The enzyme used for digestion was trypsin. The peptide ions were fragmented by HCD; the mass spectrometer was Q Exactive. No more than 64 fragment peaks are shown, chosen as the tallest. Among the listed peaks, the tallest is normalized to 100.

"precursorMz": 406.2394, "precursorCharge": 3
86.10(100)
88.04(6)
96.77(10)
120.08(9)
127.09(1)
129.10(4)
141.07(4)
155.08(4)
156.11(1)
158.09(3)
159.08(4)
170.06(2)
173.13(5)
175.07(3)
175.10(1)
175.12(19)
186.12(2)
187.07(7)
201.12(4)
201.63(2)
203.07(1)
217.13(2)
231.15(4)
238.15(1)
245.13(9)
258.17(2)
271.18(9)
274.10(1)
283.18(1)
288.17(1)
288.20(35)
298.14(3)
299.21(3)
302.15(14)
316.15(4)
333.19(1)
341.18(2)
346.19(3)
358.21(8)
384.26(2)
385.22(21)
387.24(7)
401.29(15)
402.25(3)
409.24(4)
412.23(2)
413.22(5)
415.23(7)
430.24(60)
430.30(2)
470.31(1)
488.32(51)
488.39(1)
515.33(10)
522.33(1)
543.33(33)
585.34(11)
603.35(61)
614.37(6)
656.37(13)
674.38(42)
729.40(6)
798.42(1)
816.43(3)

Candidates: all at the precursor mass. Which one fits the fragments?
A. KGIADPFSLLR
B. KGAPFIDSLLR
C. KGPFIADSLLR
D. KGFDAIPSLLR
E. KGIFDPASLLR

KGPFIADSLLR, option C. b and y ions that find a matching peak: 8 for A, 9 for B, 13 for C, 8 for D and 8 for E.

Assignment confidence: 99%
Peak annotations: 86.10 -> imm(L/I) | 88.04 -> imm(D) | 120.08 -> imm(F) | 127.09 -> internal GP-CO | 155.08 -> internal GP | 158.09 -> y1-NH3+ | 159.08 -> internal AD-CO | 173.13 -> internal SL-CO | 175.07 -> internal DS-CO | 175.12 -> y1+ | 186.12 -> b2+ | 187.07 -> internal AD | 201.12 -> internal SL | 203.07 -> internal DS | 217.13 -> internal PF-CO | 245.13 -> internal PF | 271.18 -> y2-NH3+ | 274.10 -> internal ADS | 283.18 -> b3+ | 288.20 -> y2+ | 298.14 -> internal DSL-H2O | 302.15 -> internal GPF | 316.15 -> internal DSL | 358.21 -> internal PFI | 384.26 -> y3-NH3+ | 401.29 -> y3+ | 402.25 -> a4+ | 412.23 -> b4-H2O+ | 413.22 -> b4-NH3+ | 415.23 -> internal GPFI | 430.24 -> b4+ | 470.31 -> y4-H2O+ | 488.32 -> y4+ | 515.33 -> a5+ | 543.33 -> b5+ | 585.34 -> y5-H2O+ | 603.35 -> y5+ | 614.37 -> b6+ | 656.37 -> y6-H2O+ | 674.38 -> y6+ | 729.40 -> b7+ | 798.42 -> b8-H2O+ | 816.43 -> b8+